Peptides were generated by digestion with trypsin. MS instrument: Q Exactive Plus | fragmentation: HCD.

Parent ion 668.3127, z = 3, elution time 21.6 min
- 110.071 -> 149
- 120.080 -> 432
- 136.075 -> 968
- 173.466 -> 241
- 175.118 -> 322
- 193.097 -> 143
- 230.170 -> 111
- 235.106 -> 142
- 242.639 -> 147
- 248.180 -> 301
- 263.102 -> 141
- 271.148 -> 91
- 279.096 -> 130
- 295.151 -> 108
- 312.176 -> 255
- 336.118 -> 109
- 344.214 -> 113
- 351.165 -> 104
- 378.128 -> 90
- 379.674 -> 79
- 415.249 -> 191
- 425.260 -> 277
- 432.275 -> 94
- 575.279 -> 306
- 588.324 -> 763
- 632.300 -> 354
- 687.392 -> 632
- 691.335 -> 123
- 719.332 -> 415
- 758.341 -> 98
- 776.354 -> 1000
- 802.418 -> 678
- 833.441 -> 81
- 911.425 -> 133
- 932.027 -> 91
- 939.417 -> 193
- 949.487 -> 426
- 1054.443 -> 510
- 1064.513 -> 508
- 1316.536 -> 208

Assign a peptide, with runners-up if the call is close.
(+229.16)-NAC(+57.02)GSGYDFDVYIHR
Confidence in the match: 0.99

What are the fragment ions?
  110.071 Imm-H
  120.080 Imm-F
  136.075 Imm-Y
  175.118 y1
  230.170 tag ion
  235.106 int DF-CO
  263.102 int DF
  279.096 int YD
  295.151 y2-NH3
  312.176 y2
  336.118 int GYD
  344.214 b1
  378.128 int DFD
  415.249 b2
  425.260 y3
  575.279 b3
  588.324 y4
  632.300 b4
  687.392 y5
  691.335 a5
  719.332 b5
  758.341 b6-H2O
  776.354 b6
  802.418 y6
  911.425 a7
  939.417 b7
  949.487 y7
  1054.443 b8
  1064.513 y8
  1316.536 b10

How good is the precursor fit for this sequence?
Since the calculated m/z is 668.3141, the error works out to -2.2 ppm.